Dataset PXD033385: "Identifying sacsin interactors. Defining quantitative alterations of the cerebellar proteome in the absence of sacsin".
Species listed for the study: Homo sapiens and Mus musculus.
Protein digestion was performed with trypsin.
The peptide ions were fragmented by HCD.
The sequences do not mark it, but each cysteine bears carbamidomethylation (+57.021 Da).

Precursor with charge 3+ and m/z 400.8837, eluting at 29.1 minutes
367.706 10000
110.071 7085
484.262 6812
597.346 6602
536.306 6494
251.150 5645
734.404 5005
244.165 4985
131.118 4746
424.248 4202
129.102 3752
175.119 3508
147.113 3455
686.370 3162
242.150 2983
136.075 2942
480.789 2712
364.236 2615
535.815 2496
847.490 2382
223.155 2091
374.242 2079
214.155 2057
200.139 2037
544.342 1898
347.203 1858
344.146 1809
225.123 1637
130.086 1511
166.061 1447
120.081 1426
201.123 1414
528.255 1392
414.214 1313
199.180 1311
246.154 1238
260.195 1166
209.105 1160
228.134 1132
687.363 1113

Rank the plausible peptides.
LHYNEGLNIK, near certain

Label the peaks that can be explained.
immonium H at 110.071; y1-H2O at 129.102; y1-NH3 at 130.086; immonium Y at 136.075; y1 at 147.113; a2 at 223.155; y4^2+ at 244.165; b2 at 251.150; y2 at 260.195; y3 at 374.242; b3 at 414.214; b4 at 528.255; y5 at 544.342
Probable co-eluting peptide: LQILHIHTAR (3+), giving y1 at 175.119; b2 at 242.150; y2 at 246.154; y3 at 347.203; y4 at 484.262; y5 at 597.346; y6 at 734.404; y7 at 847.490